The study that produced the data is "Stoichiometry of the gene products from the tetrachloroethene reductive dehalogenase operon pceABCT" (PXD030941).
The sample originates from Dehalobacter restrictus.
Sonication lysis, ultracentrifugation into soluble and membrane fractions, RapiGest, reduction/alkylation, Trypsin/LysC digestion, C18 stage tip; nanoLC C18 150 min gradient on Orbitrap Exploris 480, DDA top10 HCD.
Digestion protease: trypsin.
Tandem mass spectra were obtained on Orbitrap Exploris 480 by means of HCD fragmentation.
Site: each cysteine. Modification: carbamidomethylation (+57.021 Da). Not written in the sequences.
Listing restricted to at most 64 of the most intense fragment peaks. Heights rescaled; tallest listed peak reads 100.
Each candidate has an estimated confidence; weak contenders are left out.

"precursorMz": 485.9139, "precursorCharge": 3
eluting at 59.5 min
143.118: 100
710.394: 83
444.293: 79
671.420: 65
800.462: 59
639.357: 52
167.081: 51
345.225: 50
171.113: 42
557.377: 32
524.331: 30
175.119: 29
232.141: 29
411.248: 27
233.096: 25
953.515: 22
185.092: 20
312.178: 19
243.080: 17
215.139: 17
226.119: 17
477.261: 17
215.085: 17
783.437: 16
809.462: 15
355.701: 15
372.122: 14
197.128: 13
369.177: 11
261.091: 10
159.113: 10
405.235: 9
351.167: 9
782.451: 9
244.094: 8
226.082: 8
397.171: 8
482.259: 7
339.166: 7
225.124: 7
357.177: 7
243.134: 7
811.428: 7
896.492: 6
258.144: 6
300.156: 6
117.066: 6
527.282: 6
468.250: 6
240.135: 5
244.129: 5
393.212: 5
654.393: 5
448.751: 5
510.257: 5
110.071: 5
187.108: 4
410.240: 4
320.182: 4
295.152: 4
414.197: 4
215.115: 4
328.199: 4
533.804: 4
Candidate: EMELGSVADIVHR 99%
PTMs: none; Theoretical neutral mass: 1454.7188 Da; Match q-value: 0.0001; Species: Dehalobacter restrictus; Residues whose order the peaks leave open: E1-M2
Peak labels: imm. H (110.071), y1 (175.119), GSV-H2O internal (226.119), a2 (233.096), LGS-H2O internal (240.135), b2-H2O (243.080), GSV internal (244.129), LGS internal (258.144), b2 (261.091), y2-NH3 (295.152), y2 (312.178), y5++ (320.182), y6++ (355.701), b3-H2O (372.122), y7++ (405.235), y3 (411.248), y8++ (448.751), y9++ (477.261), y4 (524.331), y10++ (533.804), y5 (639.357), y6 (710.394), y7 (809.462), y8 (896.492), y9 (953.515)
Probable co-eluting peptide: GLENLVIGR [z=2] - b2 (171.113), y2 (232.141), b3 (300.156), y3 (345.225), b4 (414.197), y4 (444.293), b5 (527.282), y5 (557.377), y6 (671.420), y7 (800.462)